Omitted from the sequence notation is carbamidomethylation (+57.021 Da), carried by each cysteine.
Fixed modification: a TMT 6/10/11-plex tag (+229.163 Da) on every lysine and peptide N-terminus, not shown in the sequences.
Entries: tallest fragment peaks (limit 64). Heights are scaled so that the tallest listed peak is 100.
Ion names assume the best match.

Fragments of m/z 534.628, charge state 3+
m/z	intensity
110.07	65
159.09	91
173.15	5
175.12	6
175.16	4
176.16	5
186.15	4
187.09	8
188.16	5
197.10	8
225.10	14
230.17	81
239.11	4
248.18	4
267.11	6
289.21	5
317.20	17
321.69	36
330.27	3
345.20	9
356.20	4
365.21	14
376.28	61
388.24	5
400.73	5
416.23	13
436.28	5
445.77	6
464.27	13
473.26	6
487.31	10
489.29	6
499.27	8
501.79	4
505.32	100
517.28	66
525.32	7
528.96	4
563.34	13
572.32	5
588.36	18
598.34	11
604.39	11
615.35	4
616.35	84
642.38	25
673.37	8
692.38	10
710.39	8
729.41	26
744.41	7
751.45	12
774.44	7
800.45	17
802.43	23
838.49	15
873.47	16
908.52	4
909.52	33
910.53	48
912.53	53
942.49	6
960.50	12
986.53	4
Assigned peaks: H immonium at 110.07; W immonium at 159.09; internal SH-CO at 197.10; internal SH at 225.10; tag ion at 230.17; internal HE-CO at 239.11; internal HE at 267.11; a1 at 317.20; y3^2 at 321.69; b1 at 345.20; y4-H2O^2 at 356.20; y4^2 at 365.21; y1 at 376.28; a2 at 388.24; y5^2 at 400.73; b2 at 416.23; y2-H2O at 487.31; a3 at 489.29; b3-H2O at 499.27; y2 at 505.32; b3 at 517.28; a4 at 588.36; b4-H2O at 598.34; b4 at 616.35; y3 at 642.38; y4 at 729.41; a5 at 774.44; y5 at 800.45; b5 at 802.43; b6 at 873.47; b7-H2O at 942.49; b7 at 960.50; y6 at 986.53
Best hit: DATVWASHEK (very strong, 99%)
Modified residues: only the fixed ones
Molecular formula: C66[13C]8H114N16[15N]2O21
Explained intensity: 73%
Measured neutral mass: 1600.862 Da
Stretches of unproven order: none

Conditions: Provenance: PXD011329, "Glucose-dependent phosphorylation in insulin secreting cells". Sample from Rattus norvegicus. Recorded for this sample: strain: INS-1E; material: cell lysate; medium: Krebs-Ringer bicarbonate HEPES buffer; multiplexed conditions: high glucose 16.7 mM and low glucose 2.5 mM at 5, 30 and 60 min. The peptides result from digestion with trypsin. Analysis was carried out on LTQ Orbitrap Elite.